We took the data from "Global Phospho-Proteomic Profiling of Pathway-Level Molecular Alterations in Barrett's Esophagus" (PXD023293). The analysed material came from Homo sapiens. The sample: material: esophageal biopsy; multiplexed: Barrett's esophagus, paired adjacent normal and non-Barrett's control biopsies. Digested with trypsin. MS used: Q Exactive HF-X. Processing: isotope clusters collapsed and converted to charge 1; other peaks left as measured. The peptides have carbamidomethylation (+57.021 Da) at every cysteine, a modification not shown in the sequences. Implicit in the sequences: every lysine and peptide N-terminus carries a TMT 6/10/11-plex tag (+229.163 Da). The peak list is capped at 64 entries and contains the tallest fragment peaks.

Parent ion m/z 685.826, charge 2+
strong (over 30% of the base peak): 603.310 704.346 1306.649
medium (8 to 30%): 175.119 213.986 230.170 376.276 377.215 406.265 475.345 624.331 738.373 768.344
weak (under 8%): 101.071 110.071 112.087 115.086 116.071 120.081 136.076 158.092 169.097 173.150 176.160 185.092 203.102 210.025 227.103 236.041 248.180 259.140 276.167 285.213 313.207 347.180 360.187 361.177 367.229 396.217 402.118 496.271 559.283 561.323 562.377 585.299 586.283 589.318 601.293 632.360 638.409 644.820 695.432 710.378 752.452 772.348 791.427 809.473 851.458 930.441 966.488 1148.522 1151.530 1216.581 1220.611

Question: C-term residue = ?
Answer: That is arginine (R).

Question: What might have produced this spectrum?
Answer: M(+15.99)FEDPETTR
Reliability: 0.99

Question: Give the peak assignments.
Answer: {"112.087": "imm(R-NH3)", "120.081": "imm(F)", "158.092": "y1-NH3", "175.119": "y1", "230.170": "tag ion", "259.140": "y2-NH3", "276.167": "y2", "360.187": "y3-NH3", "377.215": "y3", "585.299": "y5-H2O", "586.283": "y5-NH3", "589.318": "b3-CH4SO", "603.310": "y5", "704.346": "b4-CH4SO", "768.344": "b4", "930.441": "b6-CH4SO"}

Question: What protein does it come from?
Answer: Eukaryotic translation initiation factor 3 subunit E (EIF3E, P60228), residues 94 to 102.

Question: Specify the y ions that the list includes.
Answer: y1, y2, y3 and y5.

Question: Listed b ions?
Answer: b4.